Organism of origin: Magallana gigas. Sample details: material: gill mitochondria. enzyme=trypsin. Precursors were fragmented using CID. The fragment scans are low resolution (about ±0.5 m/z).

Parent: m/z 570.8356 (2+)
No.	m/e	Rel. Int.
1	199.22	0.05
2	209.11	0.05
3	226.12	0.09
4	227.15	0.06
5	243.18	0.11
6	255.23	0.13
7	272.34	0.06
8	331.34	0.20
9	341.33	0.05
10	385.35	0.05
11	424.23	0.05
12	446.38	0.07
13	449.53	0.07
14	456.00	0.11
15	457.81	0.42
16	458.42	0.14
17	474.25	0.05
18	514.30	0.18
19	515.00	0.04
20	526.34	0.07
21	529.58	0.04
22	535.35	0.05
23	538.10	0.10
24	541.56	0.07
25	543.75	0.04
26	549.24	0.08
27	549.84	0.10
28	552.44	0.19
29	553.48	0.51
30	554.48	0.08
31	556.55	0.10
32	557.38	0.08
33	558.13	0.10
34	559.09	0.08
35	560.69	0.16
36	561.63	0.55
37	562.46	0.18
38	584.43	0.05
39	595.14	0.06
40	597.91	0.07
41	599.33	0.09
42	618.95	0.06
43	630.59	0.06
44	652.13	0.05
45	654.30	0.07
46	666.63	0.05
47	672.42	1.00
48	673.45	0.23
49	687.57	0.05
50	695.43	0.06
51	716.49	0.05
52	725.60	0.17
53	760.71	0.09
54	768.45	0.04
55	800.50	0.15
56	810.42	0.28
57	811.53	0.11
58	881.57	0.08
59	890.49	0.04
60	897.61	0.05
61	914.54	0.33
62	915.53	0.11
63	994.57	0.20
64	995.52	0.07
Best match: LLNKPEDALK (99%)
Modifications: none; Formula: C51H89N13O16; Monoisotopic mass: 1139.6550 Da; Mass error: +1.4 ppm; Intensity explained: 53%; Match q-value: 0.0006; Measured neutral mass: 1139.657 Da; Order not fixed by the main ion series: P5-E6
Annotation: 672.42 is y6+, 561.63 is precursor-H2O++, 457.81 is y8++, 914.54 is y8+, 810.42 is b7+, 673.45 is y6+ M+1, 994.57 is b9+, 331.34 is y3+, 514.30 is y9++, 800.50 is y7+, 243.18 is y2-NH3+, 811.53 is b7+ M+1, 915.53 is y8+ M+1, 881.57 is b8+, 995.52 is b9+ M+1, 654.30 is y6-H2O+, 446.38 is y4+, 695.43 is b6+, 199.22 is a2+, 341.33 is b3+, 209.11 is b2-H2O+